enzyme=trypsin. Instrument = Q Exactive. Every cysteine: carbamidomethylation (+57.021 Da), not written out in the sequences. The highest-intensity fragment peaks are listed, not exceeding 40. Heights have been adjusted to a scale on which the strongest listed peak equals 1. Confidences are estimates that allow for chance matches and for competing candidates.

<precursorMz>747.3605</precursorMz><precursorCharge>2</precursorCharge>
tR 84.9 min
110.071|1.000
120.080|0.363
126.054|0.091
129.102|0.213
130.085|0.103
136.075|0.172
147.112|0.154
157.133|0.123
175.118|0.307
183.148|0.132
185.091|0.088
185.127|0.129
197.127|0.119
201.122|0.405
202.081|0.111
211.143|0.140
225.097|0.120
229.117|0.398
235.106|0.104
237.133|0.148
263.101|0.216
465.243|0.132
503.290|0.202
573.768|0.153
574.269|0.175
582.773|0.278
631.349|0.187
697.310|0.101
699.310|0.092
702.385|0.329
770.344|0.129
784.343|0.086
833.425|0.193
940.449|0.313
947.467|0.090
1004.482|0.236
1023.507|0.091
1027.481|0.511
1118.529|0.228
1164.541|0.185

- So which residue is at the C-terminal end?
  Arginine, symbol R.

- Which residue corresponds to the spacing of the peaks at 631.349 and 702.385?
  That is a gap of 71.036, so it matches alanine (A) (residue mass 71.037).

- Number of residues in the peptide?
  Length: 14 residues.

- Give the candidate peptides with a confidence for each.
  FDLNGNMAQGTGLR
Est. probability: 99%

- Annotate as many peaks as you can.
  y1 +R at 175.118; y5 at 503.290; y6 +Q at 631.349; y7 +A at 702.385; y8 +M at 833.425; y9 +N at 947.467; y10 +G at 1004.482; y11 +N at 1118.529; b2 +FD at 263.101; a2 at 235.106; imm F at 120.080

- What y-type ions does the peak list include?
  y1, y5, y6, y7, y8, y9, y10 and y11.

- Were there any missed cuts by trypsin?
  It has none.